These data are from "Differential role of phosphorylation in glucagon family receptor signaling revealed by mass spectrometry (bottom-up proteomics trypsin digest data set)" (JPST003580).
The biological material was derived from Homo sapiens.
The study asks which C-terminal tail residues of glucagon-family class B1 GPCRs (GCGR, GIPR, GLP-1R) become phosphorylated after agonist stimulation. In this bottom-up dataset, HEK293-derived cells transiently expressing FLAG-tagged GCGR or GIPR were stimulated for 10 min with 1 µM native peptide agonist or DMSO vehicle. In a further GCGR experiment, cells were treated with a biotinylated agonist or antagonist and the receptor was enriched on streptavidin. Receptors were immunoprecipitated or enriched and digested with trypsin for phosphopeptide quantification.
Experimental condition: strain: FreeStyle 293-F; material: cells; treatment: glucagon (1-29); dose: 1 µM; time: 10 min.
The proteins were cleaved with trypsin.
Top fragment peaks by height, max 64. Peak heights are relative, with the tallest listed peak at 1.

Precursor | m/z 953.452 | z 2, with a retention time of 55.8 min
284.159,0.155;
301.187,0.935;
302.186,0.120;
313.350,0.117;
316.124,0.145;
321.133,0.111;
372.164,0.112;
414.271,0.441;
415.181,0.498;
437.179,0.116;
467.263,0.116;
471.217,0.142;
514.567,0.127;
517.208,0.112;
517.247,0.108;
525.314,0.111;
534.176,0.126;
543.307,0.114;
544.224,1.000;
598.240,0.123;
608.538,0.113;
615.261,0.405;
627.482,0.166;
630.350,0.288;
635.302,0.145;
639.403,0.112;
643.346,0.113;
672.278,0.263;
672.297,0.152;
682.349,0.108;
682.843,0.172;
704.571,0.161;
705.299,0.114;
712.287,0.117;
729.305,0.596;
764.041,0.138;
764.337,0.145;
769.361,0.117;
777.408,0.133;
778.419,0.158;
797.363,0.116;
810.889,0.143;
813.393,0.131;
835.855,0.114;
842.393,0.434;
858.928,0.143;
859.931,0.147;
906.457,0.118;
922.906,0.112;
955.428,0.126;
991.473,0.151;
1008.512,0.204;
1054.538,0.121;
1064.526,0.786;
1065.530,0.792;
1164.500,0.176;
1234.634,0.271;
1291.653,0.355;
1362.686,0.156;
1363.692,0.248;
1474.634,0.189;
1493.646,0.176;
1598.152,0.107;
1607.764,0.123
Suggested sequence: [+57.0215]-DLEEAGGLGTEFSELPGK - 0.75
Precursor neutral mass: 1904.889 Da
Fragment matches: 284.159: y(3)-NH3+, 301.187: y(3)+, 414.271: y(4)+, 415.181: b(3)+, 543.307: y(5)+, 544.224: b(4)+, 615.261: b(5)+, 630.350: y(6)+, 672.278: b(6)+, 729.305: b(7)+, 777.408: y(7)+, 810.889: y(16)++, 842.393: b(8)+, 858.928: y(17)-NH3++, 906.457: y(8)+, 1064.526: y(10)+, 1065.530: y(10)+ isotope, 1234.634: y(12)+, 1291.653: y(13)+, 1362.686: y(14)+, 1363.692: y(14)+ isotope, 1474.634: b(14)-H2O+